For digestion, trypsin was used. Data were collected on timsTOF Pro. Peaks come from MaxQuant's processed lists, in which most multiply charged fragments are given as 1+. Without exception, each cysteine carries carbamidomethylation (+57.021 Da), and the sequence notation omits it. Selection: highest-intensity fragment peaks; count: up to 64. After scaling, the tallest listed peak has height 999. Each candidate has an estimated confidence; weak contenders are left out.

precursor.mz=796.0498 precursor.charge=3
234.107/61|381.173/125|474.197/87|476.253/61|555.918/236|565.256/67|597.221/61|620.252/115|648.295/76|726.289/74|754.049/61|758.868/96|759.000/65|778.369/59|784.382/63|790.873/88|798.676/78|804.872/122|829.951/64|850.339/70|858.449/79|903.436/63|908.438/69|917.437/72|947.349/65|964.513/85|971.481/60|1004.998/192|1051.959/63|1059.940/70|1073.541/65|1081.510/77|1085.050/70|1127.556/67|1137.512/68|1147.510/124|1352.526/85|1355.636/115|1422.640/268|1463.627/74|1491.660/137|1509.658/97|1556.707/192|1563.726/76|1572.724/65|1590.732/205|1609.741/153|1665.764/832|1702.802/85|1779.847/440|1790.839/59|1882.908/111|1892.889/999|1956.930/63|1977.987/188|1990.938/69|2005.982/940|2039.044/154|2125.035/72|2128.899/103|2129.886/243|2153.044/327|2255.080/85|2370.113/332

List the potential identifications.
HSLGDNDAHSIFQSVGINIFTN (confident)

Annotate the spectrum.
{"234.107": "y2", "381.173": "y3", "474.197": "b9++", "476.253": "y4-H2O", "565.256": "b11-H2O++", "804.872": "b15++", "964.513": "y9", "1081.510": "y20++", "1127.556": "b21++", "1147.510": "b11", "1422.640": "b13", "1491.660": "b14-H2O", "1509.658": "b14", "1590.732": "b15-H2O", "1665.764": "b16", "1892.889": "b18", "1977.987": "a19", "2005.982": "b19", "2125.035": "a20", "2153.044": "b20"}

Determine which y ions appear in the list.
y2, y3, y9 and y20.

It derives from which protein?
Pregnancy zone protein (Pzp, Q61838), residues 659 to 680.

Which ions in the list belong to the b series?
b9, b11, b13, b14, b15, b16, b18, b19, b20 and b21.

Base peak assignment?
Assignment for m/z 1892.889: b18, i.e. the first 18 residues (HSLGDNDAHSIFQSVGIN), charge 1+.